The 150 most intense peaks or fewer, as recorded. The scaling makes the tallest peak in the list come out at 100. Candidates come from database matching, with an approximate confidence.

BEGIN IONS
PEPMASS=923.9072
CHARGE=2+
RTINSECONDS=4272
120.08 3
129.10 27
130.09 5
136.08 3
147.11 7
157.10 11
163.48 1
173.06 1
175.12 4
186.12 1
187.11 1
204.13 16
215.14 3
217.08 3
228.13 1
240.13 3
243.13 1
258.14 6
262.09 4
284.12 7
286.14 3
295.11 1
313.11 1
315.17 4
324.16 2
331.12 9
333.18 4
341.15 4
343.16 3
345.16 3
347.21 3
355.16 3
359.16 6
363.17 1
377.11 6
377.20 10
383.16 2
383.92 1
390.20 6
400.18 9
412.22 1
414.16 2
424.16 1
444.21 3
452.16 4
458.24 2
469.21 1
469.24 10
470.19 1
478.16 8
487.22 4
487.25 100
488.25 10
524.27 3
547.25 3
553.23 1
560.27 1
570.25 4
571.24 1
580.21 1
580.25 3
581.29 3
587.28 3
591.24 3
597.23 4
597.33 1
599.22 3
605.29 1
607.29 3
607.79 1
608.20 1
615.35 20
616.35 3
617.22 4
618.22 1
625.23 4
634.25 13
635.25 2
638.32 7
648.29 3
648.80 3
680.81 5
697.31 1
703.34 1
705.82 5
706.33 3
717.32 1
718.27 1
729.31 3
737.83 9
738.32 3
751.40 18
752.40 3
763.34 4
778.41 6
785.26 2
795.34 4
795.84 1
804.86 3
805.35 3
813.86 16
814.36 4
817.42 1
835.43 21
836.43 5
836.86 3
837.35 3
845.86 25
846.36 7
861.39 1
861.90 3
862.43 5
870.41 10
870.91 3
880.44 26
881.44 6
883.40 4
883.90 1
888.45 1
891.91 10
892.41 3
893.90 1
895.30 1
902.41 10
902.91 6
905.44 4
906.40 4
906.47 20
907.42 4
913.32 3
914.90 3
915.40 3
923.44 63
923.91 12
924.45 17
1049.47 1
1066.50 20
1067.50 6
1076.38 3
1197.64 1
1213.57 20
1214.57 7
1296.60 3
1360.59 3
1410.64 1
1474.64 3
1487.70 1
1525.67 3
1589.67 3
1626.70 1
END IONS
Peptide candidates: {"(+43.01)-ITDNM(+15.99)FC(+57.02)AGYKPGEGK": "very likely"}
Elemental formula: C78H119N21O27S2; Precursor error: -1.5 ppm; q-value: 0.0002; Protein match: Prothrombin (F2, P00735); Residues: 547-562; Order not fixed by the main ion series: none
Assigned peaks: F immonium (120.08), a_1 (129.10), y_1-NH3 (130.09), Y immonium (136.08), y_1 (147.11), b_1 (157.10), y_2-H2O (186.12), y_2-NH3 (187.11), y_2 (204.13), internal TD (217.08), b_2-H2O (240.13), b_2 (258.14), internal NM(+15.99) (262.09), internal PGE (284.12), internal M(+15.99)F (295.11), internal TDN-H2O (313.11), y_3-H2O (315.17), internal TDN (331.12), y_3 (333.18), internal PGEG (341.15), b_3-H2O (355.16), internal DNM(+15.99) (377.11), y_4 (390.20), internal KPGE (412.22), internal C(+57.02)AGY (452.16), b_4-H2O (469.21), y_5-H2O (469.24), b_4-NH3 (470.19), internal TDNM(+15.99) (478.16), b_4 (487.22), y_5 (487.25), y_5 isotope (488.25), b_5-CH4SO (570.25), y_6-H2O (597.33), y_11 2+ (607.29), y_11 2+ isotope (607.79), y_6 (615.35), y_6 isotope (616.35), b_5-NH3 (617.22), b_5 (634.25), b_5 isotope (635.25), y_12-CH4SO 2+ (648.80), y_12 2+ (680.81), y_13-CH4SO 2+ (705.82), y_13-CH4SO 2+ isotope (706.33), b_6-CH4SO (717.32), b_12 2+ (729.31), y_13 2+ (737.83), y_13 2+ isotope (738.32), y_14-CH4SO 2+ (763.34), y_7 (778.41), y_14 2+ (795.34), y_14 2+ isotope (795.84), y_15-CH4SO 2+ (813.86), y_15-CH4SO 2+ isotope (814.36), y_8-H2O (817.42), y_8 (835.43), y_8 isotope (836.43), y_15-H2O 2+ (836.86), y_15-H2O 2+ isotope (837.35), y_15 2+ (845.86), y_15 2+ isotope (846.36), y_9-H2O (888.45), parent-CH4SO 2+ (891.91), parent-CH4SO 2+ isotope (892.41), y_9 (906.47), parent-H2O 2+ (914.90), parent-H2O 2+ isotope (915.40), parent 2+ (923.91), y_10-NH3 (1049.47), y_10 (1066.50), y_10 isotope (1067.50), y_11 (1213.57), y_11 isotope (1214.57), y_12-CH4SO (1296.60), y_12 (1360.59), y_13-CH4SO (1410.64), y_13 (1474.64), y_14-CH4SO (1525.67), y_14 (1589.67)

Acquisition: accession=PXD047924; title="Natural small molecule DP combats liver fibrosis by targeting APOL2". Source organism: Homo sapiens. Conditions of this sample: strain: LX-2; material: hepatic stellate cells (live-cell labeling); comparison: 20 µM DP-PT probe versus 20 µM DP-PT probe plus 100 µM DP. Proteins were subjected to digestion with trypsin. MS instrument: Q Exactive | fragmentation: HCD.